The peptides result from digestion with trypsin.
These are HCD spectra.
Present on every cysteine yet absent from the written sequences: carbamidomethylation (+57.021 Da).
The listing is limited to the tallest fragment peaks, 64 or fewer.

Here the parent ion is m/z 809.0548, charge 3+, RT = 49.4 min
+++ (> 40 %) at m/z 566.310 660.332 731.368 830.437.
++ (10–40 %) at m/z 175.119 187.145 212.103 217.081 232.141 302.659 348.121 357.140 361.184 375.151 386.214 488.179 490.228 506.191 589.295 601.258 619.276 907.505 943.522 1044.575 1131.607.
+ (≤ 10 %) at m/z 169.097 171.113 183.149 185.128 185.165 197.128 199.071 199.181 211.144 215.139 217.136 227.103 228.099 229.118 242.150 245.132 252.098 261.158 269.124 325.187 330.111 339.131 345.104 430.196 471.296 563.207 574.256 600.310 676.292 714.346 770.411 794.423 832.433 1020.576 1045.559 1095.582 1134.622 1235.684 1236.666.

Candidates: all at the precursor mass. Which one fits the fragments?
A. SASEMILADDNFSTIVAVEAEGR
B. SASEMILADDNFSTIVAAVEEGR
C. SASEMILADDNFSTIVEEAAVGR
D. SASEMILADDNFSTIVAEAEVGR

Answer: B (SASEMILADDNFSTIVAAVEEGR). The number of matched b and y ions is 13 for A, 15 for B, 11 for C and 12 for D.

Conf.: 99%
Labelled peaks:
- int VA, 171.113
- y1, 175.119
- int LA, 185.128
- int TI-CO, 187.145
- int TI-H2O, 197.128
- int SE-H2O, 199.071
- int TI, 215.139
- int SE, 217.081
- int MI-CO, 217.136
- b3-H2O, 228.099
- int VE, 229.118
- y2, 232.141
- int VAA, 242.150
- int MI, 245.132
- int SEM-H2O, 330.111
- int DDN, 345.104
- int SEM, 348.121
- b4-H2O, 357.140
- y3, 361.184
- b4, 375.151
- b5-H2O, 488.179
- y4, 490.228
- b5, 506.191
- y11(2+), 566.310
- y5, 589.295
- b6, 619.276
- y6, 660.332
- b7-H2O, 714.346
- y7, 731.368
- y8, 830.437
- y9, 943.522
- y10, 1044.575
- y11, 1131.607